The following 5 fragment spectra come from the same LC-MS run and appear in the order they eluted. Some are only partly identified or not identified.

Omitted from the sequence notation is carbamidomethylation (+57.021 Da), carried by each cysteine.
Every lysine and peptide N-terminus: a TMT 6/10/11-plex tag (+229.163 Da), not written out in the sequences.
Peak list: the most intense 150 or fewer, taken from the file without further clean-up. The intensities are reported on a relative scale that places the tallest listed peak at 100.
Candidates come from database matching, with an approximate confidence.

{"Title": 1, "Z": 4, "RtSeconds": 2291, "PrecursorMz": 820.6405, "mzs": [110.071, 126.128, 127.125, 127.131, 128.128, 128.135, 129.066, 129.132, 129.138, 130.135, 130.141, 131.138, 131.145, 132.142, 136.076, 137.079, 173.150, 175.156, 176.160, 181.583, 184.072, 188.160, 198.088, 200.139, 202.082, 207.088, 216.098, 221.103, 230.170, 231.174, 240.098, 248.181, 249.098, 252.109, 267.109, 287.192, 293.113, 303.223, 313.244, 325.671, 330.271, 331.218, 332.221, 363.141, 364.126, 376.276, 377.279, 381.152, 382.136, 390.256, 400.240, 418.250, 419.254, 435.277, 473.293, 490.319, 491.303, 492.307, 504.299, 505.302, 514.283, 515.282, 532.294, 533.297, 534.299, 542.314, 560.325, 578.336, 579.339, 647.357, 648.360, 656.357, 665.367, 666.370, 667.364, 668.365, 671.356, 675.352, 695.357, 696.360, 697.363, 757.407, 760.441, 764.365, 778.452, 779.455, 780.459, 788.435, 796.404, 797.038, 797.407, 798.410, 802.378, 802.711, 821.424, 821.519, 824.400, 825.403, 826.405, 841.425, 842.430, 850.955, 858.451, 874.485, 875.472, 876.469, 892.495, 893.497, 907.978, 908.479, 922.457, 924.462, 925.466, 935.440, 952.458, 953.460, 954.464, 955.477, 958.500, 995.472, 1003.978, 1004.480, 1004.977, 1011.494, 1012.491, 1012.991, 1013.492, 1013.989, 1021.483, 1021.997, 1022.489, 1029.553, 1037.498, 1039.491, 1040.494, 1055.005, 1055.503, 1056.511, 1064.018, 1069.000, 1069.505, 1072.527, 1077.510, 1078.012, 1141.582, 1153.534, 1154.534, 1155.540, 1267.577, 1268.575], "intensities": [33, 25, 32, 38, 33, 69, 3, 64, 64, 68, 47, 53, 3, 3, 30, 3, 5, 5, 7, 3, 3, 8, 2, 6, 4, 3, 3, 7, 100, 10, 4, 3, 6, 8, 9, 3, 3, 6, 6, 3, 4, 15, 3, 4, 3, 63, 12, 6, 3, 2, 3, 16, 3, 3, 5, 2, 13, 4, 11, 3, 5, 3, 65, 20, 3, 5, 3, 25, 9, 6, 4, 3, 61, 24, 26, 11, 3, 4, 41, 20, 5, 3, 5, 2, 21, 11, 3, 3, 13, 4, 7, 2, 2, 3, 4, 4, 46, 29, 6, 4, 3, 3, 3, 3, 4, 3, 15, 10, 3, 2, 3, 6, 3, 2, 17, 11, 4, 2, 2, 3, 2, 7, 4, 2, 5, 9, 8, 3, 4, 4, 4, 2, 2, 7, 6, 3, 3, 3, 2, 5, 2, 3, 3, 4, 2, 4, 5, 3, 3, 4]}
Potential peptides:
1) TSNYEQSNNTNS(+79.97)KDEHNISSDK, toss-up, 55%
2) TSNYEQSNNT(+79.97)NSKDEHNISSDK, toss-up, 45%
The doubt is over which residue is modified.
Measured neutral mass: 3278.533 Da
Ion assignments, assuming the first: 376.276 y1, 491.303 y2, 578.336 y3, 665.367 y4, 778.452 y5, 892.495 y6, 1029.553 y7, 331.218 b1, 418.250 b2, 532.294 b3, 695.357 b4, 824.400 b5, 952.458 b6, 1039.491 b7, 1153.534 b8, 1267.577 b9, 473.293 y2-H2O, 560.325 y3-H2O, 647.357 y4-H2O, 760.441 y5-H2O, 874.485 y6-H2O, 875.472 y6-NH3, 400.240 b2-H2O, 514.283 b3-H2O, 935.440 b6-NH3, 1021.483 b7-H2O, 1012.491 b14-H3PO4++, 303.223 a1, 390.256 a2, 504.299 a3, 667.364 a4, 796.404 a5, 924.462 a6, 1011.494 a7, 184.072 internal SN-H2O, 198.088 internal QS-H2O, 202.082 internal SN, 216.098 internal QS, 249.098 internal EH-H2O, 252.109 internal HN, 267.109 internal EH, 293.113 internal YE, 363.141 internal EHN-H2O, 364.126 internal DEH-H2O, 381.152 internal EHN, 382.136 internal DEH, 110.071 H immonium, 136.076 Y immonium, 230.170 intact tag, 126.128 tag reporter, 127.125 tag reporter, 127.131 tag reporter, 128.128 tag reporter, 128.135 tag reporter, 129.132 tag reporter, 129.138 tag reporter, 130.135 tag reporter, 130.141 tag reporter, 131.138 tag reporter, 131.145 tag reporter, 132.142 tag reporter isotope, 137.079 Y immonium isotope, 231.174 intact tag isotope, 332.221 b1 isotope, 377.279 y1 isotope, 419.254 b2 isotope, 492.307 y2 isotope, 505.302 a3 isotope, 515.282 b3-H2O isotope, 533.297 b3 isotope, 534.299 b3 2nd isotope, 579.339 y3 isotope, 648.360 y4-H2O isotope, 666.370 y4 isotope, 668.365 a4 isotope, 696.360 b4 isotope, 697.363 b4 2nd isotope, 779.455 y5 isotope, 780.459 y5 2nd isotope, 797.407 a5 isotope, 798.410 a5 2nd isotope, 825.403 b5 isotope, 826.405 b5 2nd isotope, 876.469 y6-NH3 isotope, 893.497 y6 isotope, 925.466 a6 isotope, 953.460 b6 isotope, 954.464 b6 2nd isotope, 1012.991 b14-H3PO4++ isotope, 1013.492 b14-H3PO4++ 2nd isotope, 1013.989 b14-H3PO4++ 3rd isotope, 1022.489 b7-H2O isotope, 1040.494 b7 isotope, 1154.534 b8 isotope, 1155.540 b8 2nd isotope, 1268.575 b9 isotope

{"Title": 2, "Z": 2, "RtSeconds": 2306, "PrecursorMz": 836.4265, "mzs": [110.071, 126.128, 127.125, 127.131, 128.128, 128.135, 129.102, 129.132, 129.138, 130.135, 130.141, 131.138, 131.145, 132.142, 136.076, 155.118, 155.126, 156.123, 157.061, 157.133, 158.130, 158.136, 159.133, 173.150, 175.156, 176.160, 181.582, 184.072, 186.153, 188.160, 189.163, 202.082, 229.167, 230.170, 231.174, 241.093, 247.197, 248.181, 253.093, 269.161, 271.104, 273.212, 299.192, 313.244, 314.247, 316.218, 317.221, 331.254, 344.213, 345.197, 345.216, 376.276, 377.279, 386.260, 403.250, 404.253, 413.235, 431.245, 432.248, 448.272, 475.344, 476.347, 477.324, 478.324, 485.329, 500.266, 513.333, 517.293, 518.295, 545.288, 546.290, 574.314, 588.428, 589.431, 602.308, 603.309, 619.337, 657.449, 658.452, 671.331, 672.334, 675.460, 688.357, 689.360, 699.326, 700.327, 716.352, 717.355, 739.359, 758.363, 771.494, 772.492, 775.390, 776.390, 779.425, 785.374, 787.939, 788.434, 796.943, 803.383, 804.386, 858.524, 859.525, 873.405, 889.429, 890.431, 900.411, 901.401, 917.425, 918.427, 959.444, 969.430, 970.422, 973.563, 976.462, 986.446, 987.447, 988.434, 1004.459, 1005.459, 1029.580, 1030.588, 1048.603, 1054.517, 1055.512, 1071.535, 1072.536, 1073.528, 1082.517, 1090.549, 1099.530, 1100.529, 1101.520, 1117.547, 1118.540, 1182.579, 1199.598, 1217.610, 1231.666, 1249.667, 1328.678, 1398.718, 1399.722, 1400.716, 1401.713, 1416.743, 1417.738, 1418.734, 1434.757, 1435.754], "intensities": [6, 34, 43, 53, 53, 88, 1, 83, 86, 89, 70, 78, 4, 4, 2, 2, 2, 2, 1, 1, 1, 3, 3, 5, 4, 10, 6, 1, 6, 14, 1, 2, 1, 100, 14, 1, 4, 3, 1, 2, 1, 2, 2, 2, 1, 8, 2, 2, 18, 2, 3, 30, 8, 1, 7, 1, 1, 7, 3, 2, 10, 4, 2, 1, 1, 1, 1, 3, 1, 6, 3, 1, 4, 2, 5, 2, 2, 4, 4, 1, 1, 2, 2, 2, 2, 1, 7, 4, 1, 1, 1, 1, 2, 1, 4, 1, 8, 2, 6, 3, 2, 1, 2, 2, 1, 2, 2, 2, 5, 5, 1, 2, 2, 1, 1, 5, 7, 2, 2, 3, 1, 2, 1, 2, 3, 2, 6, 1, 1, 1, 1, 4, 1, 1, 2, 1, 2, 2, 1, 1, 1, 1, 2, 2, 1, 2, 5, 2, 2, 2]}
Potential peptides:
1) NSNGNSNS(+79.97)IVK, near certain, 98%
Monoisotopic mass: 1670.8395 Da | Measured neutral mass: 1670.838 Da
Ion assignments: 376.276 y1, 475.344 y2, 588.428 y3, 344.213 b1, 431.245 b2, 545.288 b3, 602.308 b4, 716.352 b5, 803.383 b6, 917.425 b7, 657.449 y4-H3PO4, 771.494 y5-H3PO4, 858.524 y6-H3PO4, 1029.580 y8-H3PO4, 413.235 b2-H2O, 699.326 b5-NH3, 785.374 b6-H2O, 986.446 b8-H3PO4, 1099.530 b9-H3PO4, 316.218 a1, 403.250 a2, 517.293 a3, 574.314 a4, 688.357 a5, 775.390 a6, 889.429 a7, 230.170 intact tag, 126.128 tag reporter, 127.125 tag reporter, 127.131 tag reporter, 128.128 tag reporter, 128.135 tag reporter, 129.132 tag reporter, 129.138 tag reporter, 130.135 tag reporter, 130.141 tag reporter, 131.138 tag reporter, 131.145 tag reporter, 132.142 tag reporter isotope, 231.174 intact tag isotope, 317.221 a1 isotope, 345.216 b1 isotope, 377.279 y1 isotope, 404.253 a2 isotope, 432.248 b2 isotope, 476.347 y2 isotope, 518.295 a3 isotope, 546.290 b3 isotope, 589.431 y3 isotope, 603.309 b4 isotope, 689.360 a5 isotope, 700.327 b5-NH3 isotope, 717.355 b5 isotope, 772.492 y5-H3PO4 isotope, 776.390 a6 isotope, 804.386 b6 isotope, 918.427 b7 isotope

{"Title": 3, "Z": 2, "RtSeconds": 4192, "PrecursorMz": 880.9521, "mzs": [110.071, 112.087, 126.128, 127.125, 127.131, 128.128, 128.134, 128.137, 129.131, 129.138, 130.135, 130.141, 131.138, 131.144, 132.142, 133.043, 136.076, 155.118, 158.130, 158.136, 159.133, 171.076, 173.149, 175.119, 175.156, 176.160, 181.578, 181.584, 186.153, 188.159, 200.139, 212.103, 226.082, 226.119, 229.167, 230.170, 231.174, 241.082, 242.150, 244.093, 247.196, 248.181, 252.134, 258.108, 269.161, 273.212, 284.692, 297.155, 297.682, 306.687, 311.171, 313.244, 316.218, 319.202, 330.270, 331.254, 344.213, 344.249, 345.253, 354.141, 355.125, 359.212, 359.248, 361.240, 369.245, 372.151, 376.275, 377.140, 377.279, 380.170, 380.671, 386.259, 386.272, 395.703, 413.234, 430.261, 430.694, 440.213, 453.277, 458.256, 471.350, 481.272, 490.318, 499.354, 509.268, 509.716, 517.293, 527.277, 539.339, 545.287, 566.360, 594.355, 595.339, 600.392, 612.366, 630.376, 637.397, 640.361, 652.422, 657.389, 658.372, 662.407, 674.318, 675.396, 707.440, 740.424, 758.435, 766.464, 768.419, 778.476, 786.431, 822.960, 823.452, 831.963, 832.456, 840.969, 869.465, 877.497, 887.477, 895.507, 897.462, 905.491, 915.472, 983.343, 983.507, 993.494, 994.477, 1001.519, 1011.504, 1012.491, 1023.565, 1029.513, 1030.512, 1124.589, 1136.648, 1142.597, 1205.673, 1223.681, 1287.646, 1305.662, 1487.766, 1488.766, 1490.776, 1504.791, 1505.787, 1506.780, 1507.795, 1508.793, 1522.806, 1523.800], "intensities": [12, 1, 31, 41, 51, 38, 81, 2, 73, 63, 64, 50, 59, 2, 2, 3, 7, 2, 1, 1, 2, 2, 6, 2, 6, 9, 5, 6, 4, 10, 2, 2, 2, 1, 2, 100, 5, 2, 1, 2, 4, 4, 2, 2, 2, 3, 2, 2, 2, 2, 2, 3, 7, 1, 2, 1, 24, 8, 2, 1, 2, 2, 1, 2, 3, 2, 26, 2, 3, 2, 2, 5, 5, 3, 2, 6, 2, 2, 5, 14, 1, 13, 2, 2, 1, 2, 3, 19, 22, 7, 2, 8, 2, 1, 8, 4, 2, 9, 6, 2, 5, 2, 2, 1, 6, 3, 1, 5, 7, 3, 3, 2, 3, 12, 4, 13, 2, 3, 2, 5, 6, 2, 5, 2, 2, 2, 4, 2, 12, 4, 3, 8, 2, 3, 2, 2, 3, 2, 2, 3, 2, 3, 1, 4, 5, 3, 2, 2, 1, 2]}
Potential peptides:
1) NNS(+79.97)LQENIYK, near certain, 99%
Monoisotopic mass: 1759.8912 Da | Measured neutral mass: 1759.890 Da
Ion assignments: 376.275 y1, 539.339 y2, 652.422 y3, 766.464 y4, 895.507 y5, 1023.565 y6, 1136.648 y7, 344.213 b1, 458.256 b2, 359.248 y1-NH3, 877.497 y5-H2O, 1205.673 y8-H3PO4, 527.277 b3-H3PO4, 640.361 b4-H3PO4, 768.419 b5-H3PO4, 897.462 b6-H3PO4, 1011.504 b7-H3PO4, 1124.589 b8-H3PO4, 1287.646 b9-H3PO4, 316.218 a1, 430.261 a2, 831.963 precursor-H3PO4++, 354.141 internal QEN-H2O, 372.151 internal QEN, 136.076 Y immonium, 230.170 intact tag, 126.128 tag reporter, 127.125 tag reporter, 127.131 tag reporter, 128.128 tag reporter, 128.134 tag reporter, 128.137 tag reporter, 129.131 tag reporter, 129.138 tag reporter, 130.135 tag reporter, 130.141 tag reporter, 131.138 tag reporter, 131.144 tag reporter, 132.142 tag reporter isotope, 231.174 intact tag isotope, 377.279 y1 isotope

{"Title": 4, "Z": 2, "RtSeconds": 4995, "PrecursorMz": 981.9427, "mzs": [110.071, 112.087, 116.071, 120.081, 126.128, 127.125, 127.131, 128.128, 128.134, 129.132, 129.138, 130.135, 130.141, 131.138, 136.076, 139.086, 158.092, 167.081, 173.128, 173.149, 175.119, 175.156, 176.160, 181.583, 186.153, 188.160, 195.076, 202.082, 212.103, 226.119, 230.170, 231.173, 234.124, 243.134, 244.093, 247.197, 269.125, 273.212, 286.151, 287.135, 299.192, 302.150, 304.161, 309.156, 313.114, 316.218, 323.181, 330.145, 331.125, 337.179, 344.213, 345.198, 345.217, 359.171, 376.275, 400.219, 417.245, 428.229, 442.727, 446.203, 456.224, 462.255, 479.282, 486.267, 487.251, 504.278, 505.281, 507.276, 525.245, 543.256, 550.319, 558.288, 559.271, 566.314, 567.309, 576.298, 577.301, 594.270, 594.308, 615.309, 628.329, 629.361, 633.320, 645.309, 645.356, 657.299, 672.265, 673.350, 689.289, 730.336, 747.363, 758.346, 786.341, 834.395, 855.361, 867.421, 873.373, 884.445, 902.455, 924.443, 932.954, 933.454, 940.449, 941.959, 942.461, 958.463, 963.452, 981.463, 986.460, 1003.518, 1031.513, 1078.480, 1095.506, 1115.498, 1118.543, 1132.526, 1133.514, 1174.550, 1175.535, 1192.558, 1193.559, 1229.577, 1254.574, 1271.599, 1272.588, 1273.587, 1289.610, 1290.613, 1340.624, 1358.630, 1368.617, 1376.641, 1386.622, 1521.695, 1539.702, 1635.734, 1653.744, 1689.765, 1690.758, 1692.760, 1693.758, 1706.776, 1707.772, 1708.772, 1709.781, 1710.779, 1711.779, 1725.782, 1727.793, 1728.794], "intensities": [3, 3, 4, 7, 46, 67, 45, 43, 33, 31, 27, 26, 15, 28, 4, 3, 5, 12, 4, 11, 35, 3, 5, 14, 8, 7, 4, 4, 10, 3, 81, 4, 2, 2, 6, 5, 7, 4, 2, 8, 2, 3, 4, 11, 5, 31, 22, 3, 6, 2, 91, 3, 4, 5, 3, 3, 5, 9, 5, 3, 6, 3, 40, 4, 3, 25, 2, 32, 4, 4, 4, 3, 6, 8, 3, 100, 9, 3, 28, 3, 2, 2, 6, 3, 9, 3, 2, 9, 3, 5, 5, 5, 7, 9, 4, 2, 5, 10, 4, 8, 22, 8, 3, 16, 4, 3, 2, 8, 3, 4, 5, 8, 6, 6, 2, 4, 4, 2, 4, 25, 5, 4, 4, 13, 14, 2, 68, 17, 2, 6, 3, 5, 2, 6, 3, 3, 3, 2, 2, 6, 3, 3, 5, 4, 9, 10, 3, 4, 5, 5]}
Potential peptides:
1) NYS(+79.97)PPNFSNESIER, near certain, 99%
Monoisotopic mass: 1961.8723 Da | Measured neutral mass: 1961.871 Da
Ion assignments: 175.119 y1, 304.161 y2, 417.245 y3, 504.278 y4, 633.320 y5, 747.363 y6, 834.395 y7, 1095.506 y9, 1192.558 y10, 1289.610 y11, 645.309 y11++, 344.213 b1, 507.276 b2, 158.092 y1-NH3, 286.151 y2-H2O, 287.135 y2-NH3, 400.219 y3-NH3, 486.267 y4-H2O, 487.251 y4-NH3, 615.309 y5-H2O, 730.336 y6-NH3, 963.452 y8-H2O, 1078.480 y9-NH3, 1174.550 y10-H2O, 1175.535 y10-NH3, 1271.599 y11-H2O, 1272.588 y11-NH3, 1358.630 y12-H3PO4, 1521.695 y13-H3PO4, 576.298 b3-H3PO4, 673.350 b4-H3PO4, 884.445 b6-H3PO4, 1031.513 b7-H3PO4, 1118.543 b8-H3PO4, 316.218 a1, 479.282 a2, 932.954 precursor-H3PO4++, 202.082 internal SN, 212.103 internal PN, 243.134 internal IE, 244.093 internal NE, 309.156 internal PPN, 313.114 internal SNE-H2O, 331.125 internal SNE, 359.171 internal PNF, 446.203 internal PNFS, 456.224 internal PPNF, 543.256 internal PPNFS, 657.299 internal PPNFSN, 689.289 internal PNFSNE, 112.087 R-NH3 immonium, 120.081 F immonium, 136.076 Y immonium, 230.170 intact tag, 126.128 tag reporter, 127.125 tag reporter, 127.131 tag reporter, 128.128 tag reporter, 128.134 tag reporter, 129.132 tag reporter, 129.138 tag reporter, 130.135 tag reporter, 130.141 tag reporter, 131.138 tag reporter, 231.173 intact tag isotope, 345.217 b1 isotope, 505.281 y4 isotope, 577.301 b3-H3PO4 isotope, 933.454 precursor-H3PO4++ isotope, 1193.559 y10 isotope, 1273.587 y11-NH3 isotope, 1290.613 y11 isotope

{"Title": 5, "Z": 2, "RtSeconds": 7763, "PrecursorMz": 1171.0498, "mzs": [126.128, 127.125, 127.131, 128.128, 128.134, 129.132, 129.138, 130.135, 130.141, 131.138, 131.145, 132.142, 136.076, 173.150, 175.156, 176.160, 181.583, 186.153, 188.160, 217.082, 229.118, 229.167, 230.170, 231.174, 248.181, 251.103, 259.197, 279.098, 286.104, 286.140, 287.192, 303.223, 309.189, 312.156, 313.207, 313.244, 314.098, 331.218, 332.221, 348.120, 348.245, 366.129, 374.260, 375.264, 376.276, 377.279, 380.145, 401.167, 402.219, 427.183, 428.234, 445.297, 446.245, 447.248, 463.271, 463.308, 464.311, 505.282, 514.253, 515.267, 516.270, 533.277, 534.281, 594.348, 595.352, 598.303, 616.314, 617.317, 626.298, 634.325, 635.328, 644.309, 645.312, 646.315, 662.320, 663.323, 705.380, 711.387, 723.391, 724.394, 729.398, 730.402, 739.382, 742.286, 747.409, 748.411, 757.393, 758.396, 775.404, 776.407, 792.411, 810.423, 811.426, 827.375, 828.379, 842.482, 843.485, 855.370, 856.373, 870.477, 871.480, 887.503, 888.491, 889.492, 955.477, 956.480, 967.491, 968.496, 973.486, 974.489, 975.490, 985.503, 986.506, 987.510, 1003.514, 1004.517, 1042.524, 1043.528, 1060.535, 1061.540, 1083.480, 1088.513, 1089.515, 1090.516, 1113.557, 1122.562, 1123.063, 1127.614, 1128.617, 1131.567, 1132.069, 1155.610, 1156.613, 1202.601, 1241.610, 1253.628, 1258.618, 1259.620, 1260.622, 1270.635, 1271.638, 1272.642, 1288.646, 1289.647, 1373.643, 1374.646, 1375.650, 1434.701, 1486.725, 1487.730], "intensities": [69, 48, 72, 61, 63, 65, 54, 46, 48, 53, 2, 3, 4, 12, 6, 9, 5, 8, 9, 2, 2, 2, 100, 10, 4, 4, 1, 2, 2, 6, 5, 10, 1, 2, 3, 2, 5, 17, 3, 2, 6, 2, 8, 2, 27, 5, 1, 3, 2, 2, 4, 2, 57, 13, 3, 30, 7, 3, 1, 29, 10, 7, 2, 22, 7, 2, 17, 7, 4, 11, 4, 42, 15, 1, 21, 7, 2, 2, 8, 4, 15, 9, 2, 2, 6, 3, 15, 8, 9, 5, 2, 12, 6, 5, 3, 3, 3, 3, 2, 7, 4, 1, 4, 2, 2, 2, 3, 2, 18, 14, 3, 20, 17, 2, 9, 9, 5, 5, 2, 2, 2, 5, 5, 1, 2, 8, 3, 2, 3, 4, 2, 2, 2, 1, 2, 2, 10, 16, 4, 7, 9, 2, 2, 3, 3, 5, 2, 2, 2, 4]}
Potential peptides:
1) TDS(+79.97)EILDGLDYSEMSK, near certain, 99%
Monoisotopic mass: 2340.0850 Da | Measured neutral mass: 2340.085 Da
Ion assignments: 376.276 y1, 463.308 y2, 594.348 y3, 723.391 y4, 810.423 y5, 973.486 y6, 1088.513 y7, 1258.618 y9, 1373.643 y10, 1486.725 y11, 331.218 b1, 446.245 b2, 742.286 b4, 855.370 b5, 1083.480 b7, 445.297 y2-H2O, 705.380 y4-H2O, 792.411 y5-H2O, 955.477 y6-H2O, 428.234 b2-H2O, 515.267 b3-H3PO4, 644.309 b4-H3PO4, 757.393 b5-H3PO4, 870.477 b6-H3PO4, 985.503 b7-H3PO4, 1042.524 b8-H3PO4, 1155.610 b9-H3PO4, 1270.635 b10-H3PO4, 303.223 a1, 827.375 a5, 217.082 internal SE, 229.118 internal LD, 251.103 internal YS, 279.098 internal DY, 286.140 internal LDG, 348.120 internal SEM, 366.129 internal DYS, 380.145 internal YSE, 401.167 internal DGLD, 136.076 Y immonium, 230.170 intact tag, 126.128 tag reporter, 127.125 tag reporter, 127.131 tag reporter, 128.128 tag reporter, 128.134 tag reporter, 129.132 tag reporter, 129.138 tag reporter, 130.135 tag reporter, 130.141 tag reporter, 131.138 tag reporter, 131.145 tag reporter, 132.142 tag reporter isotope, 231.174 intact tag isotope, 332.221 b1 isotope, 377.279 y1 isotope, 447.248 b2 isotope, 464.311 y2 isotope, 516.270 b3-H3PO4 isotope, 595.352 y3 isotope, 645.312 b4-H3PO4 isotope, 646.315 b4-H3PO4 2nd isotope, 724.394 y4 isotope, 758.396 b5-H3PO4 isotope, 811.426 y5 isotope, 828.379 a5 isotope, 856.373 b5 isotope, 871.480 b6-H3PO4 isotope, 956.480 y6-H2O isotope, 974.489 y6 isotope, 975.490 y6 2nd isotope, 986.506 b7-H3PO4 isotope, 987.510 b7-H3PO4 2nd isotope, 1043.528 b8-H3PO4 isotope, 1089.515 y7 isotope, 1090.516 y7 2nd isotope, 1156.613 b9-H3PO4 isotope, 1271.638 b10-H3PO4 isotope, 1272.642 b10-H3PO4 2nd isotope, 1374.646 y10 isotope, 1375.650 y10 2nd isotope

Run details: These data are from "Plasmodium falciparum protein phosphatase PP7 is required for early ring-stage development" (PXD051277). The sample was obtained from Plasmodium falciparum 3D7. The study examines the role of the calcium-dependent phosphatase PP7 in asexual blood-stage Plasmodium falciparum using a rapamycin-inducible DiCre gene disruption line. Schizonts from vehicle (DMSO) and rapamycin-treated PP7-HA:loxP parasites (five replicates each) were pooled into one TMT10plex set for phosphoproteomics, so each run mixes both conditions. Sample conditions: strain: 3D7 DiCre PP7-HA:loxP; material: schizonts (saponin-lysed parasite pellet); medium: RPMI 1640 with Albumax II in human erythrocytes; extract: SMOAC phosphopeptide enrichment, basic reversed-phase fractionation; tmt channels: vehicle (DMSO) vs rapamycin-induced PP7 disruption, 5 each; fraction: fraction 4. Protein cleavage by trypsin. Precursors were fragmented using HCD; instrument: Orbitrap Eclipse.